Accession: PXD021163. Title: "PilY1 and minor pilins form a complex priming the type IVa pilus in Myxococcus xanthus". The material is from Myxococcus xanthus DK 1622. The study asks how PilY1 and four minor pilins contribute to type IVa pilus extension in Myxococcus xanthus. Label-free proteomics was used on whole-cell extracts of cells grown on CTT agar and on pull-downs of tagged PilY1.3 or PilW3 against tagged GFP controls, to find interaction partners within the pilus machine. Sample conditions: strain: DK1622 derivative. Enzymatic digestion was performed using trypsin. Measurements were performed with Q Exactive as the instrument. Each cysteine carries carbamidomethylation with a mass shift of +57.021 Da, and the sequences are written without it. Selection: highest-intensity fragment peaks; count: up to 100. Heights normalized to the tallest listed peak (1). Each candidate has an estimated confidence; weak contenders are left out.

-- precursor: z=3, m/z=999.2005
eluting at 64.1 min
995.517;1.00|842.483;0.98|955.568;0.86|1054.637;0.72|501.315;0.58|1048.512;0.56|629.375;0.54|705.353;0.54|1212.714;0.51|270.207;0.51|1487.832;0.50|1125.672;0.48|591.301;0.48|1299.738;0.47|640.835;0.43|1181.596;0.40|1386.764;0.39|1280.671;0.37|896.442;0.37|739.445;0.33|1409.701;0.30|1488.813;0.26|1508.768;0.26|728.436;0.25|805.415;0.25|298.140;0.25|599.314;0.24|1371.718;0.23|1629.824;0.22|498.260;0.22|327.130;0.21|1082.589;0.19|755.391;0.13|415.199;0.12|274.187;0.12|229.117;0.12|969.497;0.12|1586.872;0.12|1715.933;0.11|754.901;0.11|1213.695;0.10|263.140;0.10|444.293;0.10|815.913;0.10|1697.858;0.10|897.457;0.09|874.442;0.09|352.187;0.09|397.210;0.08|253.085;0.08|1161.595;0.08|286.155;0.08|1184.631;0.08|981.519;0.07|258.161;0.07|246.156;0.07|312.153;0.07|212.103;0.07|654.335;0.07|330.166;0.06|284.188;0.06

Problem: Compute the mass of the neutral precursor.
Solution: From (m/z − 1.00728) × 3 we get 2994.580 Da.

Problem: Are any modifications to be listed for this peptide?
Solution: Modifications to report: none.

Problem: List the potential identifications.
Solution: LREEAPAEVWVEVTSSSAVLNVQGGLVR 99%

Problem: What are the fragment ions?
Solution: y2 (274.187), y4 (444.293), y5 (501.315), y6 (629.375), y7 (728.436), y8 (842.483), y9 (955.568), y10 (1054.637), y11 (1125.672), y12 (1212.714), y13 (1299.738), y14 (1386.764), y15 (1487.832), y16 (1586.872), y17 (1715.933), b5 (599.314), b8 (896.442), b9 (995.517), b9++ (498.260), b10 (1181.596), b10++ (591.301), b11 (1280.671), b11++ (640.835), b12 (1409.701), b12++ (705.353), b13 (1508.768), b14++ (805.415), int. EV (229.117), int. VW-CO (258.161), int. VW (286.155), int. EAP (298.140), int. EVT-H2O (312.153), int. EVT (330.166), int. PAEV (397.210), int. EVW (415.199)

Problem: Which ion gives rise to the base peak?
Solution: m/z 995.517 is due to b9, that is, the first 9 residues (LREEAPAEV), charge 1+.

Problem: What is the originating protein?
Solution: Lipoprotein (MXAN_3971, Q1D5C2), residues 199 to 226.

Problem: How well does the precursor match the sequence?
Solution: Expected m/z 999.1998; deviation +0.7 ppm.

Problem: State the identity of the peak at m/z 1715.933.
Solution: What appears at m/z 1715.933 is y17, namely the last 17 residues (EVTSSSAVLNVQGGLVR), charge 1+.